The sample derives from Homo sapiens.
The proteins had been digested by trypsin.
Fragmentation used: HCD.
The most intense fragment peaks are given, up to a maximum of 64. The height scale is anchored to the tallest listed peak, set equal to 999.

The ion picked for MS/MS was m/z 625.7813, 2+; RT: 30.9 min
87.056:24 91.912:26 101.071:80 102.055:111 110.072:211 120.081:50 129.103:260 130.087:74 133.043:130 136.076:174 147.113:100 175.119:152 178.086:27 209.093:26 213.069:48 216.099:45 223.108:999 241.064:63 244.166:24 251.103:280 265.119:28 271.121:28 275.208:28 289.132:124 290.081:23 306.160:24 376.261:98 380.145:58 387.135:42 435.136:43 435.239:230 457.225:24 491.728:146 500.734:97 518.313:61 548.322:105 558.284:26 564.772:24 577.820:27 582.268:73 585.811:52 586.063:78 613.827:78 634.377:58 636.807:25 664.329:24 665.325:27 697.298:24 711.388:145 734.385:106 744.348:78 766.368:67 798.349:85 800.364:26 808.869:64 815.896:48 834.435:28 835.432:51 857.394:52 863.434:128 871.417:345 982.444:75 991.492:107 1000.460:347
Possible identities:
1) SYEC(cam)YIC(cam)KK 0.99
Modifications: carbamidomethylation on C4 and carbamidomethylation on C7; Monoisotopic mass: 1249.5471 Da; Mass error: +0.7 ppm; Backbone bonds with an ion: 8 of 8; Protein: Zinc finger and BTB domain-containing protein 20 (ZBTB20, Q9HC78); Precursor neutral mass: 1249.548 Da
Peak assignments: [(102.055, "E immonium"), (129.103, "y1-H2O"), (130.087, "y1-NH3"), (133.043, "C(cam) immonium"), (136.076, "Y immonium"), (147.113, "y1"), (223.108, "a2"), (251.103, "b2"), (275.208, "y2"), (289.132, "int. C(cam)K"), (290.081, "int. EC(cam)"), (380.145, "b3"), (435.239, "y3"), (491.728, "y7-H2O^2+"), (500.734, "y7^2+"), (548.322, "y4"), (582.268, "y8^2+"), (711.388, "y5"), (871.417, "y6"), (982.444, "y7-H2O"), (1000.460, "y7")]